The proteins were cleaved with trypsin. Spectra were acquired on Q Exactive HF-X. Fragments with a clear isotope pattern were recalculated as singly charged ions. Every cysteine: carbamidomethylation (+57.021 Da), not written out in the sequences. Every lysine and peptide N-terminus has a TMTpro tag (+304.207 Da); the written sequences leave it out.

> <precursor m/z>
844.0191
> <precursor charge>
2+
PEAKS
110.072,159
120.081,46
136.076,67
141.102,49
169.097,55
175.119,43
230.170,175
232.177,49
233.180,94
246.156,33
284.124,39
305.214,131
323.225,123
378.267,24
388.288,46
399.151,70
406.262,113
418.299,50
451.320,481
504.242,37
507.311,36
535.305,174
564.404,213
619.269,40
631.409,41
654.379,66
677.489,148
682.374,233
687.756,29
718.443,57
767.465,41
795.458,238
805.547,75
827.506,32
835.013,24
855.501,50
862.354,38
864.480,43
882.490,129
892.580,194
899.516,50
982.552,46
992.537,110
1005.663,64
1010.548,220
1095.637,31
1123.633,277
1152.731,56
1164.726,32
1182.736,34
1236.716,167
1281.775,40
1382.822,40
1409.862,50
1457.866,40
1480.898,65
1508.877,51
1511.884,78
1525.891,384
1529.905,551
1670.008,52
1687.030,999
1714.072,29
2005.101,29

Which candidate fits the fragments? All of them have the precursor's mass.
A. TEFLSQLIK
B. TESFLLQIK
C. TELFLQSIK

Answer: A

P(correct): 0.99
Fragment ions: imm F (120.081); whole tag (305.214); a1 (378.267); b1 (406.262); y1 (451.320); a2 (507.311); b2 (535.305); y2 (564.404); a3 (654.379); y3 (677.489); b3 (682.374); a4 (767.465); b4 (795.458); y4 (805.547); prec-H2O^2 (835.013); b5-H2O (864.480); b5 (882.490); y5 (892.580); a6 (982.552); b6-H2O (992.537); y6 (1005.663); b6 (1010.548); a7 (1095.637); b7 (1123.633); y7 (1152.731); b8 (1236.716); y8 (1281.775); prec (1687.030)